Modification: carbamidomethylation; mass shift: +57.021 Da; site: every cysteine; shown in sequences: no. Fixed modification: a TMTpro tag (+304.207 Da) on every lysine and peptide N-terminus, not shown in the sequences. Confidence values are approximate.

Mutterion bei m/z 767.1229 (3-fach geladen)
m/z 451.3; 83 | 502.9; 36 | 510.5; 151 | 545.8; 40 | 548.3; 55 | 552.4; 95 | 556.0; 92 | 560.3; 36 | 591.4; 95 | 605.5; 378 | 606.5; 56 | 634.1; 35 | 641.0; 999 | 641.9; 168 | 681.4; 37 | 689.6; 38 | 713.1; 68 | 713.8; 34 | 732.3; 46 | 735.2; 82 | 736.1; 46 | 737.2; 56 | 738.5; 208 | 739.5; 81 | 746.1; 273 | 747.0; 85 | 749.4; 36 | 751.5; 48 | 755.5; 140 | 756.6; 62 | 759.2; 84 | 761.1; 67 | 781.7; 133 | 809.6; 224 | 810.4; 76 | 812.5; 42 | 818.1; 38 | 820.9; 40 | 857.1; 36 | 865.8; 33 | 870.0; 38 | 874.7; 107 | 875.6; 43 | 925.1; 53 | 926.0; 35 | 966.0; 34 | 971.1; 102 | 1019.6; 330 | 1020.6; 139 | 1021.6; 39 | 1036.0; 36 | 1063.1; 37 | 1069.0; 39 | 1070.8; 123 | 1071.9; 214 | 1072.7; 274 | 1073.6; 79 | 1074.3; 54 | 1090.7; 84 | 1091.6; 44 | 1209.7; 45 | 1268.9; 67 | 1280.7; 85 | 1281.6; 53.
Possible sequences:
1) KVCNVAPIAGETK [confident]
Chemical formula: C83[13C]21H178N20[15N]6O28S | Bond coverage: 10 of 12 | Protein: Nucleolar GTP-binding protein 2 (GNL2, Q13823) | Residues: 334-346 | Taxon: Homo sapiens | Residues whose order the peaks leave open: K1-V2, C3-N4
Fragment matches:
451.3,y1
552.4,y2
681.4,y3
738.5,y4
809.6,y5
1019.6,y7
510.5,y7^2
1090.7,y8
545.8,y8^2
732.3,y11^2
556.0,b4^2
1209.7,b5
605.5,b5^2
1280.7,b6
641.0,b6^2
689.6,b7^2
746.1,b8^2
781.7,b9^2
874.7,b11^2
925.1,b12^2
739.5,y4 M+1
810.4,y5 M+1
1020.6,y7 M+1
1091.6,y8 M+1
1281.6,b6 M+1

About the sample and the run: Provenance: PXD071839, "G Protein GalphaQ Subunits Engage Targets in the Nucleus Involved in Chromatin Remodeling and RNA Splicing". The sample comes from Homo sapiens. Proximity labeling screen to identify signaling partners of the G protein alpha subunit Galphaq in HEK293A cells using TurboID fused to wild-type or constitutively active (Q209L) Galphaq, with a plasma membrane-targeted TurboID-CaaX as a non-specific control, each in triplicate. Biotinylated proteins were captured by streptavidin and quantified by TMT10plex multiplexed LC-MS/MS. Experimental condition: strain: HEK293A; material: cells; extract: streptavidin pulldown of biotinylated proteins; multiplexed conditions: Galphaq(Q209L)-TurboID, Galphaq(wild type)-TurboID, TurboID-CaaX control. The protease here was trypsin. Fragment spectra were generated by CID and measured on Orbitrap Fusion. MS2 resolution: low (0.5 m/z tolerance).